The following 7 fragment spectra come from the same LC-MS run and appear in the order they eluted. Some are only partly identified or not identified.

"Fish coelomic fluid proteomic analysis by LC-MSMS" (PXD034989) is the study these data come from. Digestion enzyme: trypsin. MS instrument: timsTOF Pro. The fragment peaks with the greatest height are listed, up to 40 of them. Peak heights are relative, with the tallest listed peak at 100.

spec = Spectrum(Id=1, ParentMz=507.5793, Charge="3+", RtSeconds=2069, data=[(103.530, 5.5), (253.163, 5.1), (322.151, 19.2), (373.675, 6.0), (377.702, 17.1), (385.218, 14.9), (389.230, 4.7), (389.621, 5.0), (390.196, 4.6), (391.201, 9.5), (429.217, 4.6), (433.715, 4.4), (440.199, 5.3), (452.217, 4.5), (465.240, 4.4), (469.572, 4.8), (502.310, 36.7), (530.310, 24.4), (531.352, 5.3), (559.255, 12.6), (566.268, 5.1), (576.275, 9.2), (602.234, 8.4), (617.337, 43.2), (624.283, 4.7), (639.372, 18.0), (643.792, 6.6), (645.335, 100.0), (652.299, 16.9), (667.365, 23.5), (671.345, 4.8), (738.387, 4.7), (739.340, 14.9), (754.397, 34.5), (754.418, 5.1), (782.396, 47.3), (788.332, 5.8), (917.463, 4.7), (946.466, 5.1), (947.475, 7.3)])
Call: DIRPYHYWDGAK
Probability correct: 99%
Peak labels: y4 (390.196), y5 (576.275), y6 (739.340), b3 (385.218), b5 (645.335), b6 (782.396), b8++ (566.268), b10++ (652.299), y5-NH3 (559.255), b4-NH3 (465.240), b10-NH3++ (643.792), a5 (617.337), a6 (754.397), internal IRPY (530.310), internal HYWD (602.234)

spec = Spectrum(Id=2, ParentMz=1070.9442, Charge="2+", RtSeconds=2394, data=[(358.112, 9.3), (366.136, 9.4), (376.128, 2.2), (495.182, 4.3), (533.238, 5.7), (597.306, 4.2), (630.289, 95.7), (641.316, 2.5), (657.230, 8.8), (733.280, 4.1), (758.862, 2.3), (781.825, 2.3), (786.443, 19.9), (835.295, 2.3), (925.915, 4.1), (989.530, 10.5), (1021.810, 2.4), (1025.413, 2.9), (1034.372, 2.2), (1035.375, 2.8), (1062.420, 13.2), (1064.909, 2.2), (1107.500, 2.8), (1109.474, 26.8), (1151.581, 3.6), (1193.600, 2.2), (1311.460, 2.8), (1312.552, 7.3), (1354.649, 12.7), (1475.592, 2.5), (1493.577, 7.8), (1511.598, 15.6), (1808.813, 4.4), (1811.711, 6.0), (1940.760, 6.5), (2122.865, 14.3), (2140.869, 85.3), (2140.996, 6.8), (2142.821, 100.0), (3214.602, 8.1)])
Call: SIEC[+57.0215]NEDGEYNSLPPEC[+57.0215]K
Probability correct: 90%
Peak labels: y4 (533.238), y5 (630.289), y9 (1107.500), y15 (1811.711), y16 (1940.760), b6 (733.280), b9 (1034.372), b11 (1311.460), b13 (1511.598), b13-H2O (1493.577), precursor-NH3++ (1062.420), precursor (2140.869), b9 isotope (1035.375)

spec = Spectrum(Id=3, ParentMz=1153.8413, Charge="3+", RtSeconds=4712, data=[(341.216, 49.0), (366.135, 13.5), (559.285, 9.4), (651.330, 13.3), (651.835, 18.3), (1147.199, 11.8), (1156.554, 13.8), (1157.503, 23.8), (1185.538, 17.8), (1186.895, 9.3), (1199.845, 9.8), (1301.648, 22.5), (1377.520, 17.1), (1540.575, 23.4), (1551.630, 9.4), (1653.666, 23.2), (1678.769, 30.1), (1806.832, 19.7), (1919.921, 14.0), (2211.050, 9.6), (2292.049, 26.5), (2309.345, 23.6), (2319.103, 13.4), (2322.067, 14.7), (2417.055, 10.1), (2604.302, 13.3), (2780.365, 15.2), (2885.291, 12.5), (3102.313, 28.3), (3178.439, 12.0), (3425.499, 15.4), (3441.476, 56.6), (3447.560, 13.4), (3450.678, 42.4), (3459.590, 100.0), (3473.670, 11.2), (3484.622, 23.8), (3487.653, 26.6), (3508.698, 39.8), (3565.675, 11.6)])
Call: ETTGC[+57.0215]NDDQDLQYLQTM[+15.9949]EPQC[+57.0215]FDLTVPPK
Probability correct: 90%
Peak labels: y3 (341.216), y11 (1301.648), y11++ (651.330), y14 (1678.769), y15 (1806.832), y16 (1919.921), y18 (2211.050), b12 (1377.520), b13 (1540.575), b14 (1653.666), y11++ isotope (651.835)

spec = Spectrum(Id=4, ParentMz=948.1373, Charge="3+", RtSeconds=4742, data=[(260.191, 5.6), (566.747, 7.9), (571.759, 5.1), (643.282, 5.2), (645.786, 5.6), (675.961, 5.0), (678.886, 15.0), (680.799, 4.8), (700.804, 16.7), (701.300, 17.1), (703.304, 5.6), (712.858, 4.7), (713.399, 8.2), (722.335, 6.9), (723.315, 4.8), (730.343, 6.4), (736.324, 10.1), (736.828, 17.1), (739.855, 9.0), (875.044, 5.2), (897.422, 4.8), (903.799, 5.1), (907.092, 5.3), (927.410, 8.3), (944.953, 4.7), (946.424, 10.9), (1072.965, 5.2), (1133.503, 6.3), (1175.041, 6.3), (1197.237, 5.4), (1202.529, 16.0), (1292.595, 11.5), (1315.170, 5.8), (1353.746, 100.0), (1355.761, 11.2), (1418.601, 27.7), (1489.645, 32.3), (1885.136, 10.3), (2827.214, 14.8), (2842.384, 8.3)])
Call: SEEHYVSLGEAESAPQWDQNILVLK
Probability correct: 60%
Other possibilities: other (confidence 40%)
Peak labels: y11 (1353.746), b11 (1202.529), b13 (1418.601), b14 (1489.645), b8-H2O (927.410), b13-H2O++ (700.804), b14-H2O++ (736.324), precursor (2842.384), b13-H2O++ isotope (701.300), b14-H2O++ isotope (736.828)

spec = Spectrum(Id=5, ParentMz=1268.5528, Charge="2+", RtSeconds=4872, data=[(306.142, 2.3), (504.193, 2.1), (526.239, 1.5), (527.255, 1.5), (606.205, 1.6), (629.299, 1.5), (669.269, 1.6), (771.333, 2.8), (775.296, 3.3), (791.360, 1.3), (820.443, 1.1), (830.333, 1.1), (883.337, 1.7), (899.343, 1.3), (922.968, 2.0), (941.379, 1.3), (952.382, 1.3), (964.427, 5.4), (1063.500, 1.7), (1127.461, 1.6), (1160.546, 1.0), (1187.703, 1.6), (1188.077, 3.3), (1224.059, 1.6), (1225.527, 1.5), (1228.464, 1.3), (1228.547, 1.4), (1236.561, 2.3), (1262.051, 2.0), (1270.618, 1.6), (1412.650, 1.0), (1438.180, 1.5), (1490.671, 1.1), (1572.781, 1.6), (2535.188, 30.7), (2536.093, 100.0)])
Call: WM[+15.9949]STFTEFGC[+57.0215]IPVSSTYYTDK
Probability correct: 90%
Peak labels: y8 (964.427), y9 (1063.500), y10 (1160.546), y13 (1490.671), b5 (669.269), b7 (899.343), b4-H2O (504.193), precursor-CH4SO++ (1236.561), precursor (2536.093)

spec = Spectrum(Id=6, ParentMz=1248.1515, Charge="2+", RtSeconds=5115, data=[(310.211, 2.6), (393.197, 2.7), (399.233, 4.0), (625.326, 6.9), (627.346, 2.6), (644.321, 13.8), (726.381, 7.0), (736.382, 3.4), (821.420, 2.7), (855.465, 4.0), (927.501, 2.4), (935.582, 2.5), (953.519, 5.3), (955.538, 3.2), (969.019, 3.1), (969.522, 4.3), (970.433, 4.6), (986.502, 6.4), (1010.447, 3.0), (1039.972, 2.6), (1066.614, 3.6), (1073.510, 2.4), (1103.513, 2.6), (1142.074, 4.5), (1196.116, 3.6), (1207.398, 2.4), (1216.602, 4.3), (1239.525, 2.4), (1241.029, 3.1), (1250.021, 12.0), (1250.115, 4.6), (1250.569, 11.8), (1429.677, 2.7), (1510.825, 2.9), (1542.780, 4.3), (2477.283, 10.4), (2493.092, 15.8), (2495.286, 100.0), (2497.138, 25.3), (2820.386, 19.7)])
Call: VIQSTDPLVITDLNPYTTYSVR
Probability correct: 90%
Peak labels: y5 (625.326), y6 (726.381), y8 (986.502), y12 (1429.677), y13 (1542.780), y14++ (821.420), y20++ (1142.074), b6 (644.321), b9 (953.519), b10 (1066.614), precursor (2495.286)

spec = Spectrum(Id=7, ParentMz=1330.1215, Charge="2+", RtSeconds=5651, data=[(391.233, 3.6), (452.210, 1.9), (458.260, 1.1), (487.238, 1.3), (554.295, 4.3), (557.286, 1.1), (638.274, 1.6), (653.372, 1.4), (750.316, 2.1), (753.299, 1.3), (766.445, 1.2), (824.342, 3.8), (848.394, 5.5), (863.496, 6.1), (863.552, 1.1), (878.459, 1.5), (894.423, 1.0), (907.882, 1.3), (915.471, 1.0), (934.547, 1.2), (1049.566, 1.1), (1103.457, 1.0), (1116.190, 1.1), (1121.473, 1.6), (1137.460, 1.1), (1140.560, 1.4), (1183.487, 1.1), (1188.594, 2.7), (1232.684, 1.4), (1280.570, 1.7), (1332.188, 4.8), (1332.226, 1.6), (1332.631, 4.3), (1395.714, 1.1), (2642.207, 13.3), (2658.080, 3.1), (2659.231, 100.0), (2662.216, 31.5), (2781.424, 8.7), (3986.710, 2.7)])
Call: VQC[+57.0215]VFDVSDMVTNDDAPLVYFPK
Probability correct: 90%
Peak labels: y3 (391.233), y4 (554.295), y5 (653.372), y6 (766.445), y7 (863.496), y8 (934.547), y9 (1049.566), b4 (487.238), b7 (848.394), b11 (1280.570), precursor (2659.231)